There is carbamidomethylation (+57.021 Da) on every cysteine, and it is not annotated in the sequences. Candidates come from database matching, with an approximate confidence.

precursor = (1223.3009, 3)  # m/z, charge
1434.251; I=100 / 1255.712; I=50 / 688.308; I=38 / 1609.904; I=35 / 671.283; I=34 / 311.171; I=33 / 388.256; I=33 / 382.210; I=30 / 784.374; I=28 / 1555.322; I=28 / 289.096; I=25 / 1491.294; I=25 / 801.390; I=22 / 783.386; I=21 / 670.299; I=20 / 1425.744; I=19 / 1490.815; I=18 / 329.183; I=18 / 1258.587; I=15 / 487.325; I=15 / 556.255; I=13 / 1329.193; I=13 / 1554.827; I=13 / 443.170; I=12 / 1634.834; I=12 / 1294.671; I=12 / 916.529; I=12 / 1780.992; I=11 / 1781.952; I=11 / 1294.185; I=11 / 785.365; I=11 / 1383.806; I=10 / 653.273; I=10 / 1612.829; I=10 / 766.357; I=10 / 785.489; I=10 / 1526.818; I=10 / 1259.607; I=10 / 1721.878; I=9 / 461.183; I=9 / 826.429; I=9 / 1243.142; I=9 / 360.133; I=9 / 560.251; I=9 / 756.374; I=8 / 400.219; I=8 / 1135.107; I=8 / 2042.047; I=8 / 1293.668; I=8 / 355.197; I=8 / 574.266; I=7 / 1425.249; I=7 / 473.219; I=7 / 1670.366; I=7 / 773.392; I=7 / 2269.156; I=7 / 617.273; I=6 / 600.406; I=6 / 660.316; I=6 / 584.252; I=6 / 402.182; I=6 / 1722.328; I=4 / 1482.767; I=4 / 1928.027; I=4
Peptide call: NLTACGALPLATTDNLNFGNPEKPEIMGQLVGAIK
Confidence: 99%
Other possibilities: none found
Modifications: only the fixed ones
Elemental formula: C160H263N43O51S2
Calculated monoisotopic mass: 3666.8750 Da
Matched intensity: 72%
Backbone bonds with an ion: 19 of 34
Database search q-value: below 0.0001
Matched peaks: int. ACG at 289.096; b3-H2O at 311.171; b3 at 329.183; int. PEK at 355.197; int. ACGA at 360.133; b4-H2O at 382.210; y4 at 388.256; b4 at 400.219; int. CGAL at 402.182; y5 at 487.325; b5 at 560.251; y6 at 600.406; b6 at 617.273; a7 at 660.316; b7-H2O at 670.299; b7-NH3 at 671.283; b7 at 688.308; b8-H2O at 783.386; b8-NH3 at 784.374; y8 at 785.489; b8 at 801.390; y9 at 916.529; y21++ at 1135.107; y23++ at 1243.142; y12 at 1255.712; y24++ at 1293.668; y25++ at 1329.193; y13 at 1383.806; y27-H2O++ at 1425.249; y27-NH3++ at 1425.744; y27++ at 1434.251; y30++ at 1554.827; y30++ isotope at 1555.322; y15 at 1609.904; y31++ at 1634.834; y32++ at 1670.366; y18 at 1928.027

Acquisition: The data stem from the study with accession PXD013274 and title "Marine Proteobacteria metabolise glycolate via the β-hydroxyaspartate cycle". The sample is from Paracoccus denitrificans PD1222. The sample: strain: PD1222; material: cells; time: mid-exponential phase; extract: SDS lysate, tryptic peptides (SP3). Proteins were subjected to digestion with trypsin. Instrument for these spectra: Q Exactive.